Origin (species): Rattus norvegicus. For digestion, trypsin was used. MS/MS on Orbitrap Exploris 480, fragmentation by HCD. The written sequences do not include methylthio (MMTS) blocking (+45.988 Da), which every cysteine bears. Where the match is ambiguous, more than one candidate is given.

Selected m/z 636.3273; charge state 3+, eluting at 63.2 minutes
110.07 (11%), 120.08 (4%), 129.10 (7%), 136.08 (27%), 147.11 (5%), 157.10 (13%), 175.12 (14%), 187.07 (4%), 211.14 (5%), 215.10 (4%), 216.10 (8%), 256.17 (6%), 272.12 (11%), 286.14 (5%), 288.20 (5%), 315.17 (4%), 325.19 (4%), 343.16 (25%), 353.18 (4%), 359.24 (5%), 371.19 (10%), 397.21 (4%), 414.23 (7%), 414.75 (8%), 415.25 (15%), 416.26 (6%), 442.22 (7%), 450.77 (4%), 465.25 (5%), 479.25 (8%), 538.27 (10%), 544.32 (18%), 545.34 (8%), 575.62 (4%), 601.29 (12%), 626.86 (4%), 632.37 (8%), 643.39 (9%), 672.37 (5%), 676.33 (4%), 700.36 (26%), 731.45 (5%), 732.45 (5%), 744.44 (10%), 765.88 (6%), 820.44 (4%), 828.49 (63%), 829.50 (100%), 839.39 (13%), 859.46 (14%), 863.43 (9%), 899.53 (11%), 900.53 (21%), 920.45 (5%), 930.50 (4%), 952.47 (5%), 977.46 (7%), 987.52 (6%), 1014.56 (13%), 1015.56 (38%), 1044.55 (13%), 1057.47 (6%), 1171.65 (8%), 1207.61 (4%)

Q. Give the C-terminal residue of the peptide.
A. R, arginine.

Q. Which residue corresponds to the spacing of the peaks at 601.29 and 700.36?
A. Here the gap is 99.07, a match for valine (V) with its residue mass of 99.07.

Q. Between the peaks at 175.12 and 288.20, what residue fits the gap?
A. It works out to 113.08, which fits leucine or isoleucine (L/I) (residue mass 113.08).

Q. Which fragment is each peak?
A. 120.08 [b2-NH3++]; 136.08 [immonium Y]; 175.12 [y1+]; 288.20 [y2+]; 416.26 [y3+]; 544.32 [y4+]; 601.29 [b5+]; 643.39 [y5+]; 672.37 [a6+]; 700.36 [b6+]; 744.44 [y6+]; 859.46 [y7+]; 863.43 [b7+]; 920.45 [b8+]; 930.50 [y8+]; 977.46 [b9+]; 987.52 [y9+]; 1044.55 [y10+]; 1207.61 [y11+]

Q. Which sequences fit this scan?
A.
1. VRPCVVYGGADTVQQIR (very strong)
Likely co-fragmented peptide: VGVDAPVSSVALR, 2+, precursor 635.36. Ions: 157.10 [b2+]; 256.17 [b3+]; 359.24 [y3+]; 371.19 [b4+]; 545.34 [y5+]; 632.37 [y6+]; 731.45 [y7+]; 828.49 [y8+]; 899.53 [y9+]; 1014.56 [y10+]